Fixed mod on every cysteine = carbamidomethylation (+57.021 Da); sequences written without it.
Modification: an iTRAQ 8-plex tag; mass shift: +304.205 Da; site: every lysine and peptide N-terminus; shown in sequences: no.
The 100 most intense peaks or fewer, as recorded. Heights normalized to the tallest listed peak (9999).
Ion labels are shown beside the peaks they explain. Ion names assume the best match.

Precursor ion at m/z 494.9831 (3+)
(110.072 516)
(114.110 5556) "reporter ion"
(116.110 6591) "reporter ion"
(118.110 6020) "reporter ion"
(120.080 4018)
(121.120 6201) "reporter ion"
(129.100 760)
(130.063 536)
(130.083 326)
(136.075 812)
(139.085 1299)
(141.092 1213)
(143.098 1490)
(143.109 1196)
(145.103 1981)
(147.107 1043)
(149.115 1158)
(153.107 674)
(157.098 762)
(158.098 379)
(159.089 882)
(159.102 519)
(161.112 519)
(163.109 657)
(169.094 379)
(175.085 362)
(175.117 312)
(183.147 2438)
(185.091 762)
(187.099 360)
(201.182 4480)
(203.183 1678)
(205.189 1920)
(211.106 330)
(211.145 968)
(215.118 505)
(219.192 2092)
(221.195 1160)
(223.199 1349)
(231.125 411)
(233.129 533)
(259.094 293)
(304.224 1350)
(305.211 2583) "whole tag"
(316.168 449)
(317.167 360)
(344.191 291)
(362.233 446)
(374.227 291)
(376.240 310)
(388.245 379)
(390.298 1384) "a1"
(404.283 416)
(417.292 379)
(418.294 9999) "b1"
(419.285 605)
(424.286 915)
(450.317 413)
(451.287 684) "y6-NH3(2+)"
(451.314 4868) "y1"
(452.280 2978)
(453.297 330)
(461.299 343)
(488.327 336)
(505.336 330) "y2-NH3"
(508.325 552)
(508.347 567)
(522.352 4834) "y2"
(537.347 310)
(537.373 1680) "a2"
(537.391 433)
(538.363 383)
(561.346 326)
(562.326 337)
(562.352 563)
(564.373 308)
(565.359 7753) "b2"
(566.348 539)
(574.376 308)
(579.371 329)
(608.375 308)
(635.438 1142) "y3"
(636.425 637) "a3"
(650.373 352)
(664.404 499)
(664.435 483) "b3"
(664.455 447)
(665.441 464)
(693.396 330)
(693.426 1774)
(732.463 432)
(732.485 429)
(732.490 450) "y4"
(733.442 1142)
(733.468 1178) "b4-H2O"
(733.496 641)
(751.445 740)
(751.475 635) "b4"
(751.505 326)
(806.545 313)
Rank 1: LFVSPLAK, probability 99%
Elemental formula: C57[13C]14H119N15[15N]2O16 | Backbone bonds with an ion: 7 of 7 | From protein: Acetyltransferase component of pyruvate dehydrogenase complex (DLAT, A0ABI7ZC99)

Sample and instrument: Material from Felis catus was analysed. Experimental condition: time: 7 days post-infection. Peptides were generated by digestion with trypsin. These spectra were measured on TripleTOF 5600.